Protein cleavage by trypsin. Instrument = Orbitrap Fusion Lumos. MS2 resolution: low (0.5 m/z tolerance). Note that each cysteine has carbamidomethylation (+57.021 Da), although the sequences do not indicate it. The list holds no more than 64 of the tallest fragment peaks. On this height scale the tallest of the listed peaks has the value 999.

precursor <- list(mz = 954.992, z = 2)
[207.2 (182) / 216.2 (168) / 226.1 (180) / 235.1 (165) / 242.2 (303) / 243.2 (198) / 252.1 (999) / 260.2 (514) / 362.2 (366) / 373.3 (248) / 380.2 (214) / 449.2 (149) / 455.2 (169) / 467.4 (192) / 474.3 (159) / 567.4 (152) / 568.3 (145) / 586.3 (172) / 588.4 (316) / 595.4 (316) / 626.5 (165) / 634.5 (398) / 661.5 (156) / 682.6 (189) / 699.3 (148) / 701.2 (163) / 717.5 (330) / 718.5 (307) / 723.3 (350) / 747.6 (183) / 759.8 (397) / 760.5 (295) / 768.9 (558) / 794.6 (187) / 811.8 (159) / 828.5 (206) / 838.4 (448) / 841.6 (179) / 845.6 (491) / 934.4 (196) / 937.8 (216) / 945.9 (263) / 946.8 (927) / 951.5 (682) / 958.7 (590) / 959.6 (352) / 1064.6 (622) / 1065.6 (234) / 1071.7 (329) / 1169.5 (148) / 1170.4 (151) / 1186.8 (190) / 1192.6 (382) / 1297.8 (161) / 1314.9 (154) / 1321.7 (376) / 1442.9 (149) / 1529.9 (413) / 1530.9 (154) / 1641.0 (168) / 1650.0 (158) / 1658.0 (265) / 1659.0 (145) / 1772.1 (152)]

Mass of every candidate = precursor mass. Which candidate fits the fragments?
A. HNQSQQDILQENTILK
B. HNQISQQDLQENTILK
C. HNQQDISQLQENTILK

A, namely HNQSQQDILQENTILK. Per candidate, the matched b and y ions number 28 for A, 20 for B and 21 for C.

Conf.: confident
Assignments:
m/z 252.1: b2
m/z 951.5: b8
m/z 1064.6: b9
m/z 958.7: y8
m/z 768.9: b13(2+)
m/z 260.2: y2
m/z 845.6: y7
m/z 838.4: b7
m/z 1529.9: y13
m/z 1192.6: b10
m/z 1321.7: b11
m/z 362.2: b3-18
m/z 959.6: y8+i
m/z 723.3: b6
m/z 717.5: y6
m/z 1071.7: y9
m/z 588.4: y5
m/z 595.4: b5
m/z 242.2: y2-18
m/z 1658.0: y14
m/z 945.9: precursor-18(2+)
m/z 373.3: y3
m/z 1065.6: b9+i
m/z 380.2: b3
m/z 828.5: y7-17
m/z 934.4: b8-17
m/z 467.4: b4 or b8-18(2+)
m/z 1186.8: y10
m/z 1641.0: y14-17
m/z 235.1: b2-17
m/z 1297.8: y11-17
m/z 474.3: y4
m/z 1650.0: b14
m/z 661.5: b11(2+)
m/z 1530.9: y13+i
m/z 1314.9: y11
m/z 567.4: a5
m/z 1772.1: y15
m/z 449.2: b4-18
m/z 1442.9: y12
m/z 1659.0: y14+i